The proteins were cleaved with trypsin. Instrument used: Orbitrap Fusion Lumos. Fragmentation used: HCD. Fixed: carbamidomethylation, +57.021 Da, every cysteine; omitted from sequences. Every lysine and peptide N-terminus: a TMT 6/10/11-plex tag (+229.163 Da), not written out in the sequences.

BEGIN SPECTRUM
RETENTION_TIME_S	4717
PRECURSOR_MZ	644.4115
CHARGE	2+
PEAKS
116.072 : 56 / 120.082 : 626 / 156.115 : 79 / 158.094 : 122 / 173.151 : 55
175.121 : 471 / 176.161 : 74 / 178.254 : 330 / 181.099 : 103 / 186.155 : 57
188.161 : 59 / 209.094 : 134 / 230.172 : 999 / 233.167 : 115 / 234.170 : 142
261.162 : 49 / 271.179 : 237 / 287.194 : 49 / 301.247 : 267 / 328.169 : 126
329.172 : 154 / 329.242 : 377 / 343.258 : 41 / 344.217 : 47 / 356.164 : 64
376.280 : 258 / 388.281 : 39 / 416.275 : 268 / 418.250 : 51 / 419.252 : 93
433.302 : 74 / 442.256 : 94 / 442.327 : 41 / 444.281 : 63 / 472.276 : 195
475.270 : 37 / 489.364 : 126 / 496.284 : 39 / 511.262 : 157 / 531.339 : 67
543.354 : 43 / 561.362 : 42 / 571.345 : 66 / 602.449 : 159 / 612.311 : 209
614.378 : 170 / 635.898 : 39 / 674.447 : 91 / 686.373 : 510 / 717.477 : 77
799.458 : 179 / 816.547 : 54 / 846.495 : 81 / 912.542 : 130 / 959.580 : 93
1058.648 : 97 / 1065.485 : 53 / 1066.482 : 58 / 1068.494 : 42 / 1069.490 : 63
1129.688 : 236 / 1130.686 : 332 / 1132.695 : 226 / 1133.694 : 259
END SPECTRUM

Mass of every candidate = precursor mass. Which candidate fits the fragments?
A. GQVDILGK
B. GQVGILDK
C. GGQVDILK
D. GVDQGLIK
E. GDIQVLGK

C
The b and y ions that match come to 4 for A, 5 for B, 12 for C, 7 for D and 4 for E.

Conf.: secure
Fragment ions:
* 230.17 = whole tag
* 287.19 = b1
* 344.22 = b2
* 376.28 = y1
* 444.28 = a3
* 472.28 = b3
* 489.36 = y2
* 543.35 = a4
* 571.35 = b4
* 602.45 = y3
* 635.90 = p-NH3^2
* 686.37 = b5
* 717.48 = y4
* 799.46 = b6
* 816.55 = y5
* 912.54 = b7